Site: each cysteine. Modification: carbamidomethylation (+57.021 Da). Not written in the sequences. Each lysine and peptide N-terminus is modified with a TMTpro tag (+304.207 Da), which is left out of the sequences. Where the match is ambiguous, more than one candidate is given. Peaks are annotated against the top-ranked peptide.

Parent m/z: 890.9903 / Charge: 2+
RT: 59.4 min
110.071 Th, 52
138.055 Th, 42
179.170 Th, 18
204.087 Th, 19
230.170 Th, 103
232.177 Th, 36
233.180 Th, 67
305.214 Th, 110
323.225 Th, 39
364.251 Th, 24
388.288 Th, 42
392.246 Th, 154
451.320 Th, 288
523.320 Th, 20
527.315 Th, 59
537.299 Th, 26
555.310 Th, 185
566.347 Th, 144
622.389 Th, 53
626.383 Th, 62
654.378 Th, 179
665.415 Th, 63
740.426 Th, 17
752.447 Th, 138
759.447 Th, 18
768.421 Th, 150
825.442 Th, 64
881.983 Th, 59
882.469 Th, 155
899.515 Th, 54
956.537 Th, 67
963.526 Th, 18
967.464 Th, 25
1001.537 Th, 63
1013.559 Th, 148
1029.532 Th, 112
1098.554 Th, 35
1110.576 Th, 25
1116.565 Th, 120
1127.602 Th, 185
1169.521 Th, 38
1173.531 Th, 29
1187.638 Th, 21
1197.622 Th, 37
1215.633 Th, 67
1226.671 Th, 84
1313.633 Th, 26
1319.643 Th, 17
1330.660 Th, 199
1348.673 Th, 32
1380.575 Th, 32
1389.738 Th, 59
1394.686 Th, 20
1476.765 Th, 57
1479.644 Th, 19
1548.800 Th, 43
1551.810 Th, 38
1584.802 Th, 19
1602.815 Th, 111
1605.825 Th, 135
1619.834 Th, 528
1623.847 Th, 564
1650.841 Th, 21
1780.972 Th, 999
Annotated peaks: y1 = 451.320; y2 = 566.347; y3 = 665.415; y4 = 752.447; y5 = 899.515; y6 = 956.537; y7 = 1013.559; y8 = 1127.602; y9 = 1226.671; y10 = 1389.738; b1 = 392.246; b2 = 555.310; b3 = 654.378; b4 = 768.421; b5 = 825.442; b6 = 882.469; b7 = 1029.532; b8 = 1116.565; b9 = 1215.633; b10 = 1330.660; y8-17 = 1110.576; b2-18 = 537.299; b8-18 = 1098.554; b9-18 = 1197.622; b10-17 = 1313.633; a1 = 364.251; a2 = 527.315; a3 = 626.383; a4 = 740.426; a7 = 1001.537; a9 = 1187.638; prec-18^2 = 881.983; prec = 1780.972; intact tag = 305.214
Sequences that fit:
1. SYVNGGFSVDK, 0.99
Elemental formula: C68[13C]14H127N15[15N]4O24
Monoisotopic mass: 1779.9652 Da
Precursor mass error: +0.5 ppm
Share of listed intensity explained: 65%
Cleavages seen: 10 of 10
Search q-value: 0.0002
Neutral mass: 1779.966 Da
Stretches of unproven order: none

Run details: Organism: Rattus norvegicus. Sample conditions: material: hippocampus; time: aged (70 weeks old at start); tmt mix: ethanol gavage and water gavage rats; fraction: 7. Digestion enzyme: trypsin. The peptides were measured on Q Exactive HF.